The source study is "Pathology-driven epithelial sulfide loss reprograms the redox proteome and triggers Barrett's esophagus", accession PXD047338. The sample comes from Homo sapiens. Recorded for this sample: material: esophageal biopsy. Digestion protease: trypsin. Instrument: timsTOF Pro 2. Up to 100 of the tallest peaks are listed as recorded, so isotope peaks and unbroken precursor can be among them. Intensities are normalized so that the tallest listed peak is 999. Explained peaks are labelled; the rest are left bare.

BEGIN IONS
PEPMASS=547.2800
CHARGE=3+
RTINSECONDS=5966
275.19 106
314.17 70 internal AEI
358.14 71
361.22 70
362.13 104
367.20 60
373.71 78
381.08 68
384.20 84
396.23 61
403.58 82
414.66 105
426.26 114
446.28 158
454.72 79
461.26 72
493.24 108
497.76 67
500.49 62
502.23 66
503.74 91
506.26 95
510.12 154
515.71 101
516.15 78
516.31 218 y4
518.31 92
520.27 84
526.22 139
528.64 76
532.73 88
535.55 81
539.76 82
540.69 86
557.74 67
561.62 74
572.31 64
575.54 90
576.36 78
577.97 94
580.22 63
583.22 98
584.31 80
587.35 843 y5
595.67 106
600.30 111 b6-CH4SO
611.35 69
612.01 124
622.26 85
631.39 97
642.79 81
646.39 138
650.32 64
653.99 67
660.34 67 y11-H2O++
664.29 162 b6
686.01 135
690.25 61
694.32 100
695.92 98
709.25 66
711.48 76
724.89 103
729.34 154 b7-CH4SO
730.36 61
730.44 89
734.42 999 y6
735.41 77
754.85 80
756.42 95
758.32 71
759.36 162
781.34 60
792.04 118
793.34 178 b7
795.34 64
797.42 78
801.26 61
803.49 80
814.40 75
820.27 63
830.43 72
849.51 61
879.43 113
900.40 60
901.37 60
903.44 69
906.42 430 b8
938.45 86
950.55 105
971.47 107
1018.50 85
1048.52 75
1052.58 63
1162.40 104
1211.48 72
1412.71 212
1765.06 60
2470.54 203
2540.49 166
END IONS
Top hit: SKSM[+15.9949]VDELFAEIVR
Conf.: 0.90
PTMs: oxidation on M4
Chemical formula: C71H118N18O24S
Monoisotopic mass: 1638.8287 Da
Precursor mass error: -6.4 ppm
Share of listed intensity explained: 29%
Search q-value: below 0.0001
From protein: Ras-related protein Rap-2c (RAP2C, Q9Y3L5)
Position in protein: 149-162
Measured neutral mass: 1638.818 Da
Residues the ladder does not order: S1-D6, E11-R14